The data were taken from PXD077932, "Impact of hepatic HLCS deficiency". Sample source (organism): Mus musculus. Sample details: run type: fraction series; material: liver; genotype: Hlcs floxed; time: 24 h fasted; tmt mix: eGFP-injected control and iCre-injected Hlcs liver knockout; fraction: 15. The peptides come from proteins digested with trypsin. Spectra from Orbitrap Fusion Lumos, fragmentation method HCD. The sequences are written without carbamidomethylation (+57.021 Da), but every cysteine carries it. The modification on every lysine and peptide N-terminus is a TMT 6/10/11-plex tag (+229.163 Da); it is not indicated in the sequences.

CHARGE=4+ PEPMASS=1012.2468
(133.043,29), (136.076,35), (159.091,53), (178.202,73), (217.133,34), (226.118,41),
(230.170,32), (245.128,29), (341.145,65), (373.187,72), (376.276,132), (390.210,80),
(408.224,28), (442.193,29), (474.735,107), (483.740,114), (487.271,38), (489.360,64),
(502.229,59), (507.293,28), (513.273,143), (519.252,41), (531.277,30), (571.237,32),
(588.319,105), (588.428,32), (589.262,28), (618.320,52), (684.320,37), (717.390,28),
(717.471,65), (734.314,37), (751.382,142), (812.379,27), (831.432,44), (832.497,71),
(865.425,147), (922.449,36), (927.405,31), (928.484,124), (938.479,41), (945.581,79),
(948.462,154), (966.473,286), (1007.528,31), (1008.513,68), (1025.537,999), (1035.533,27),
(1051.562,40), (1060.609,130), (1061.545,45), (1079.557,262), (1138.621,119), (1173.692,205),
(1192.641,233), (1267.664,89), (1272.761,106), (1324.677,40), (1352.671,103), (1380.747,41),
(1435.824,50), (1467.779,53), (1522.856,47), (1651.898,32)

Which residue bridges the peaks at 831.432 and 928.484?
Difference 97.052, in line with proline (P) (residue mass 97.053).

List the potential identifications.
EQTYNTLLCPQDTELQDNWSLELPPNVVEGSAR [secure]

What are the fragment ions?
390.210 [y4], 519.252 [y5], 618.320 [y6], 717.390 [y7], 831.432 [y8], 928.484 [y9], 1025.537 [y10], 513.273 [y10^2], 1138.621 [y11], 1267.664 [y12], 1380.747 [y13], 1467.779 [y14], 487.271 [b2], 588.319 [b3], 751.382 [b4], 865.425 [b5], 966.473 [b6], 1079.557 [b7], 1192.641 [b8], 1352.671 [b9], 373.187 [y4-17], 502.229 [y5-17], 1007.528 [y10-18], 1008.513 [y10-17], 948.462 [b6-18], 1061.545 [b7-18], 938.479 [a6], 1051.562 [a7], 1324.677 [a9], 226.118 [int(PQ)], 341.145 [int(PQD)], 408.224 [int(PPNV)], 442.193 [int(PQDT)], 507.293 [int(PPNVV)], 571.237 [int(PQDTE)], 684.320 [int(PQDTEL)], 133.043 [imm(C(cam))], 136.076 [imm(Y)], 159.091 [imm(W)], 230.170 [tag ion]

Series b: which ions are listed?
b2, b3, b4, b5, b6, b7, b8 and b9.

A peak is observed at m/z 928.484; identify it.
The m/z 928.484 peak is y9, meaning the last 9 residues (PNVVEGSAR), charge 1+.

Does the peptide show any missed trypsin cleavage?
It has none.